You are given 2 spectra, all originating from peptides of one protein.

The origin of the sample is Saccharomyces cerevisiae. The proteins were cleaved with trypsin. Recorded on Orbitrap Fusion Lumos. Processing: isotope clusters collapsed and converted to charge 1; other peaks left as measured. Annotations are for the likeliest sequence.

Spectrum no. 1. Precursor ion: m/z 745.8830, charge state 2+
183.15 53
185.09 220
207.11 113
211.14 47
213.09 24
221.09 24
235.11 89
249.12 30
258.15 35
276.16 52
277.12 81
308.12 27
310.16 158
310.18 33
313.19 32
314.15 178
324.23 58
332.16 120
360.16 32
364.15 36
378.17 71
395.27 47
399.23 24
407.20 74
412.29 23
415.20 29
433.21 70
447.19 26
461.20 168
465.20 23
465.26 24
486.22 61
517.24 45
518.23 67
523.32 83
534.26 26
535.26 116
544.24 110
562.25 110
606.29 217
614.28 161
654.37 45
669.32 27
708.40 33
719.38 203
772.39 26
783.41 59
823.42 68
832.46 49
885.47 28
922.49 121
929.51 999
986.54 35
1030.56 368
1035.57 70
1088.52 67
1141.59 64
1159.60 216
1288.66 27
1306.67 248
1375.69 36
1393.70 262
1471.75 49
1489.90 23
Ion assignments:
m/z 183.15: internal PI-CO
m/z 185.09: b2
m/z 207.11: internal SF-CO
m/z 211.14: internal PI
m/z 235.11: internal SF
m/z 249.12: internal FE-CO
m/z 258.15: y2-H2O
m/z 276.16: y2
m/z 277.12: internal FE
m/z 313.19: internal LAQ
m/z 314.15: b3-H2O
m/z 324.23: internal PIL
m/z 332.16: b3
m/z 360.16: internal FET-H2O
m/z 364.15: internal SFE
m/z 378.17: internal FET
m/z 395.27: internal PILA
m/z 407.20: y3
m/z 433.21: a4
m/z 461.20: b4
m/z 465.20: internal SFET
m/z 465.26: y8++
m/z 517.24: y4-H2O
m/z 518.23: y4-NH3
m/z 523.32: internal PILAQ
m/z 534.26: a5
m/z 535.26: y4
m/z 544.24: b5-H2O
m/z 562.25: b5
m/z 606.29: y5
m/z 654.37: internal PILAQM
m/z 719.38: y6
m/z 772.39: b7
m/z 832.46: y7
m/z 885.47: b8
m/z 929.51: y8
m/z 1030.56: y9
m/z 1141.59: y10-H2O
m/z 1159.60: y10
m/z 1288.66: y11-H2O
m/z 1306.67: y11
m/z 1375.69: y12-H2O
m/z 1393.70: y12
Best match: PSFETPILAQMEK
How sure: near certain
Competing matches: none in contention

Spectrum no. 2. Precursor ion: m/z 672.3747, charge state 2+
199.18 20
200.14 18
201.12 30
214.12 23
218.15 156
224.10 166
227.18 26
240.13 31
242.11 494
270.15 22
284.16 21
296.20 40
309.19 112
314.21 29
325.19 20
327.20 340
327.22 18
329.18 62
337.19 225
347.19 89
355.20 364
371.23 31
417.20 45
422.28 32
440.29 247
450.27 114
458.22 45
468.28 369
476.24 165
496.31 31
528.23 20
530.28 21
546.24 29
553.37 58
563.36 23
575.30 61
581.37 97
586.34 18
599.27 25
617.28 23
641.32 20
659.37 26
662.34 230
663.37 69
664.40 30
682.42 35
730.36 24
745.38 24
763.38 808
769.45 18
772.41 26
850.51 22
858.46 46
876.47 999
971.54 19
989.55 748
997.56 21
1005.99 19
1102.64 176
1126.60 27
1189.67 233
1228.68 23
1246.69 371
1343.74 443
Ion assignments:
m/z 199.18: internal LL-CO
m/z 200.14: y2-H2O
m/z 201.12: y2-NH3
m/z 214.12: a3
m/z 218.15: y2
m/z 224.10: b3-H2O
m/z 227.18: internal LL
m/z 242.11: b3
m/z 296.20: internal SLL-H2O
m/z 314.21: internal SLL
m/z 327.20: a4
m/z 329.18: y3-H2O
m/z 337.19: b4-H2O
m/z 347.19: y3
m/z 355.20: b4
m/z 371.23: internal GSLL
m/z 417.20: internal TSVE
m/z 440.29: a5
m/z 450.27: b5-H2O
m/z 458.22: y4-H2O
m/z 468.28: b5
m/z 476.24: y4
m/z 553.37: a6
m/z 563.36: b6-H2O
m/z 575.30: y5
m/z 581.37: b6
m/z 586.34: y11-H2O++
m/z 662.34: y6
m/z 663.37: p-H2O++
m/z 664.40: b7-H2O
m/z 682.42: b7
m/z 745.38: y7-H2O
m/z 763.38: y7
m/z 769.45: b8
m/z 850.51: b9-H2O
m/z 858.46: y8-H2O
m/z 876.47: y8
m/z 971.54: y9-H2O
m/z 989.55: y9
m/z 997.56: b10
m/z 1102.64: y10
m/z 1126.60: b11
m/z 1189.67: y11
m/z 1228.68: y12-H2O
m/z 1246.69: y12
m/z 1343.74: p
Best match: PGSLLITSVEEAK
How sure: near certain
Competing matches: none in contention

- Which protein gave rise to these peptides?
  Urea amidolyase (DUR1,2, P32528).